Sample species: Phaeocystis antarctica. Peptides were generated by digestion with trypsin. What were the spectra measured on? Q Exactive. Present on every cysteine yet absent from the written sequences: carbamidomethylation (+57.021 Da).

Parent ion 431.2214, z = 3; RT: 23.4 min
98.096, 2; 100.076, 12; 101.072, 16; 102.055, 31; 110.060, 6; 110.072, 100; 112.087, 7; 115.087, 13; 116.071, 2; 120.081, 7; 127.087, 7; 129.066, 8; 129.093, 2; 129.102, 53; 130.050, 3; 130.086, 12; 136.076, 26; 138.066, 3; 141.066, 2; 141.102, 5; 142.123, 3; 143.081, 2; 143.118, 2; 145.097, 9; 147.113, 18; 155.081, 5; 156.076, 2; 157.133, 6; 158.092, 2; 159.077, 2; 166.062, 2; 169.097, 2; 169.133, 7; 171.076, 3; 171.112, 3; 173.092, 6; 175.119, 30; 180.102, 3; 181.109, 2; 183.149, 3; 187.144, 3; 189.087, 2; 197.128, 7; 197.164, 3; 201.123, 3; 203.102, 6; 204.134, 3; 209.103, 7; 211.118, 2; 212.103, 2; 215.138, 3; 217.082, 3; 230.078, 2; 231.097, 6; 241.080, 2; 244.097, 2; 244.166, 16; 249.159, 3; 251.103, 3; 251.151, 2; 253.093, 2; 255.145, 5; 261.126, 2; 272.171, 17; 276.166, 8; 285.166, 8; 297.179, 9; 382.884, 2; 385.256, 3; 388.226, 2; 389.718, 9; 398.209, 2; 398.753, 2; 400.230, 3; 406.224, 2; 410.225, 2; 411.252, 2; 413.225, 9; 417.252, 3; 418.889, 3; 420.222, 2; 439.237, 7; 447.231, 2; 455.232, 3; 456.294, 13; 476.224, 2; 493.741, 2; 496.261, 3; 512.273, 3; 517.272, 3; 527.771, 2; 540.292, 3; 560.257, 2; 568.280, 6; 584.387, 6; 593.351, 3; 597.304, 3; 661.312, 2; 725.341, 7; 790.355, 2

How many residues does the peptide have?
Its length is 10 residues.

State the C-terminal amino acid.
Arginine [R].

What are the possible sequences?
- KLM[+15.9949]LETM[+15.9949]HTR (99%)

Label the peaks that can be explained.
175.119: y1 | 276.166: y2 | 413.225: y3 | 560.257: y4 | 661.312: y5 | 790.355: y6 | 158.092: y1-NH3 | 496.261: y4-CH4SO | 102.055: E immonium | 110.072: H immonium | 112.087: R-NH3 immonium